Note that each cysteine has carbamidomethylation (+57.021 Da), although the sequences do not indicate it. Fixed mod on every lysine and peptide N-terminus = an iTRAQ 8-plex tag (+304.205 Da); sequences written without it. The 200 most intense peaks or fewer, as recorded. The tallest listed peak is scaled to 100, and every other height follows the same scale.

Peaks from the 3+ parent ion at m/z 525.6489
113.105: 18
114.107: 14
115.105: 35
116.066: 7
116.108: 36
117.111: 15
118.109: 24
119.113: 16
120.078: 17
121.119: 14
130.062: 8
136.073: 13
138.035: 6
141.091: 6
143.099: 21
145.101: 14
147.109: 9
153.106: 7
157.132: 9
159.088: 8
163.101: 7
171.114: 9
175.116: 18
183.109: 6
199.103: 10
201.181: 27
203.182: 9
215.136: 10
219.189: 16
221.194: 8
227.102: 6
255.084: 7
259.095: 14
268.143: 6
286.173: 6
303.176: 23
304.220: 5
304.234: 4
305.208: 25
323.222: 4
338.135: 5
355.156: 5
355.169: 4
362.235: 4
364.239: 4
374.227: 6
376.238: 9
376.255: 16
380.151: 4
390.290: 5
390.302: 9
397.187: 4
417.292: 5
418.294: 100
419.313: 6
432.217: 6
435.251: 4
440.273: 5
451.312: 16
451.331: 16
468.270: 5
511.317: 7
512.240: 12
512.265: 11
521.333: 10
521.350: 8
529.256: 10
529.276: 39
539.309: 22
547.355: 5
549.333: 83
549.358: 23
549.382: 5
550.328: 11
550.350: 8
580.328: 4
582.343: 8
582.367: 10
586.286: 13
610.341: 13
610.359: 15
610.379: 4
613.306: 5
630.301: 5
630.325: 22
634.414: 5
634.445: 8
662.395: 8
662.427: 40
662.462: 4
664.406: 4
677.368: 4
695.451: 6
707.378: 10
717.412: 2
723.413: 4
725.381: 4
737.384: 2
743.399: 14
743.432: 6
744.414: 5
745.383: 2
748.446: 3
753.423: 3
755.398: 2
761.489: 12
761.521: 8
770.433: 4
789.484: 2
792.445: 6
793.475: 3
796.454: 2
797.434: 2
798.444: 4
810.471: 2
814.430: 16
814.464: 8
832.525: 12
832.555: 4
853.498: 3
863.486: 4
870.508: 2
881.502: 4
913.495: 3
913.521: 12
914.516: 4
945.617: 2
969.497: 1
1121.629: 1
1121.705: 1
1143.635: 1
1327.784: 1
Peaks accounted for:
113.105: tag reporter
114.107: tag reporter
115.105: tag reporter
116.108: tag reporter
117.111: tag reporter
118.109: tag reporter
119.113: tag reporter
121.119: tag reporter
175.116: y_1
286.173: internal AIT
303.176: y_2
390.302: a_1
418.294: b_1
432.217: y_3
512.240: y_4-NH3
521.350: a_2
529.276: y_4
549.333: b_2
613.306: y_5-NH3
630.325: y_5
634.414: a_3
662.427: b_3
725.381: y_6-H2O
743.399: y_6
761.489: b_4
814.430: y_7
832.525: b_5
913.521: y_8
914.516: y_8 isotope
945.617: b_6
Top hit: LMIVAITPEQR
Match probability: 99%
Mods: only the fixed ones | Chemical formula: C63[13C]7H123N18[15N]O19S | Calculated mass: 1573.9169 Da | Error: +5.1 ppm | Backbone bonds with an ion: 10 of 10 | Source protein: Pyruvate, phosphate dikinase (Ahy_B01g055796, A0A445AX60) | Location: 610-620 | Species: Arachis hypogaea | Neutral mass: 1573.925 Da | Order not shown by the fragments: none

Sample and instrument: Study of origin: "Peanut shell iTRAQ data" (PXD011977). The sample derives from Arachis hypogaea. Sample details: run type: fraction series; material: shell; extract: high-pH reversed-phase peptide fraction; itraq channels: mixed treatment conditions. Digest: trypsin. MS/MS acquired on TripleTOF 5600.